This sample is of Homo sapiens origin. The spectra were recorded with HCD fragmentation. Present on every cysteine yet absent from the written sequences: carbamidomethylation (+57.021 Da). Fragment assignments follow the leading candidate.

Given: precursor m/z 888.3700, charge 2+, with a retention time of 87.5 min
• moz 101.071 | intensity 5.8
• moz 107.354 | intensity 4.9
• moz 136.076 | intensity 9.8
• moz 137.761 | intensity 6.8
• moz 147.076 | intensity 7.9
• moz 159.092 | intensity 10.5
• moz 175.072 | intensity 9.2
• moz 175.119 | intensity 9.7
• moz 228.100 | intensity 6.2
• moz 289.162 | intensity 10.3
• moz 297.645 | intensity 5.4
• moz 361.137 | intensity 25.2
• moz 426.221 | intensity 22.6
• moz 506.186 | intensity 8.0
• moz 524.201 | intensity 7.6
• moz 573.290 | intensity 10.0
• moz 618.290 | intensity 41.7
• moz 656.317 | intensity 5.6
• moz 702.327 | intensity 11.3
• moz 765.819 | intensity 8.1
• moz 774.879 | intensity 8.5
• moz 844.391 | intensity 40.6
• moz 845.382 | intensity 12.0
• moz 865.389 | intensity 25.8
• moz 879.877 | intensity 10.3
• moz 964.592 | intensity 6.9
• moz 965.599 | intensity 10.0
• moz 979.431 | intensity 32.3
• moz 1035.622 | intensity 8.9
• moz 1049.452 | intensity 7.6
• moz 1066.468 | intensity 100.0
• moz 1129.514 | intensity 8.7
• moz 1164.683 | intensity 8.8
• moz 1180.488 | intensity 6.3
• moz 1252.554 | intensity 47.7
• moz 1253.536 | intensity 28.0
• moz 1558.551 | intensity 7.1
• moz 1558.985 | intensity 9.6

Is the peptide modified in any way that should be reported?
None to report.

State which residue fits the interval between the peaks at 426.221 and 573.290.
The spacing comes out at 147.069. That corresponds to phenylalanine (F), residue mass 147.068.

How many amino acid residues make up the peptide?
14 residues.

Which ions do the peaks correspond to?
y1 +R: 175.119
y2 +N: 289.162
y3 +H: 426.221
y4 +F: 573.290
y5 +E: 702.327
y6 +Y: 865.389
y7 +N: 979.431
y8 +S: 1066.468
y9 +W: 1252.554
y11(2+) +DY: 765.819
b2 +SS: 175.072
b4 +AD: 361.137
b5 +Y: 524.201
y8-NH3: 1049.452
b3-H2O: 228.100
b5-H2O: 506.186
a2: 147.076
prec-NH3(2+): 879.877
immonium Y: 136.076
immonium W: 159.092

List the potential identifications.
SSADYWSNYEFHNR
P(correct): 90%
Could also be: n/a